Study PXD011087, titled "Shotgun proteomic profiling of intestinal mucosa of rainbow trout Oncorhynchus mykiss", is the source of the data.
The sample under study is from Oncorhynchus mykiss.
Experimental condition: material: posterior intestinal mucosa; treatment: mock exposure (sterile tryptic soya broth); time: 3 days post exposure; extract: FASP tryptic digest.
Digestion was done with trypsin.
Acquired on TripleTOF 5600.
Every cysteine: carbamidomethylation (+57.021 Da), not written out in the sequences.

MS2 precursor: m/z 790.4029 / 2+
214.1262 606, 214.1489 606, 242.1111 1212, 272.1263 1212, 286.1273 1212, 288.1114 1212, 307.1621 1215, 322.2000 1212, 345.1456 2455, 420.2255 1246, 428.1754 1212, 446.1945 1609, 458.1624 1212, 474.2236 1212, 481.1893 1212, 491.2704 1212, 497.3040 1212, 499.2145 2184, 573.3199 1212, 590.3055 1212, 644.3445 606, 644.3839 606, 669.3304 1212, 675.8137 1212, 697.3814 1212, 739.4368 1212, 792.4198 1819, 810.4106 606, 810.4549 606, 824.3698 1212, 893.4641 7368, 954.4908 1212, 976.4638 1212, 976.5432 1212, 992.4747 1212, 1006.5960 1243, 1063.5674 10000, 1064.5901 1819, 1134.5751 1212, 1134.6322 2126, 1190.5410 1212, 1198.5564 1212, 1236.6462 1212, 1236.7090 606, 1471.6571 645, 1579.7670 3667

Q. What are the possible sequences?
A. DATGTAGITSTLALCK
How sure: 0.99
Could also be: none

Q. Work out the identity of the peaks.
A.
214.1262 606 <n/a>, 214.1489 606 <n/a>, 242.1111 1212 <n/a>, 272.1263 1212 <n/a>, 286.1273 1212 <n/a>, 288.1114 1212 <n/a>, 307.1621 1215 <n/a>, 322.2000 1212 <n/a>, 345.1456 2455 <b4>, 420.2255 1246 <y3>, 428.1754 1212 <b5-H2O>, 446.1945 1609 <b5>, 458.1624 1212 <n/a>, 474.2236 1212 <n/a>, 481.1893 1212 <n/a>, 491.2704 1212 <y4>, 497.3040 1212 <n/a>, 499.2145 2184 <b6-H2O>, 573.3199 1212 <n/a>, 590.3055 1212 <n/a>, 644.3445 606 <n/a>, 644.3839 606 <n/a>, 669.3304 1212 <b8-H2O>, 675.8137 1212 <n/a>, 697.3814 1212 <y14²⁺>, 739.4368 1212 <n/a>, 792.4198 1819 <y7>, 810.4106 606 <n/a>, 810.4549 606 <n/a>, 824.3698 1212 <n/a>, 893.4641 7368 <y8>, 954.4908 1212 <n/a>, 976.4638 1212 <b11>, 976.5432 1212 <n/a>, 992.4747 1212 <n/a>, 1006.5960 1243 <n/a>, 1063.5674 10000 <y10>, 1064.5901 1819 <n/a>, 1134.5751 1212 <n/a>, 1134.6322 2126 <y11>, 1190.5410 1212 <n/a>, 1198.5564 1212 <n/a>, 1236.6462 1212 <n/a>, 1236.7090 606 <n/a>, 1471.6571 645 <n/a>, 1579.7670 3667 <n/a>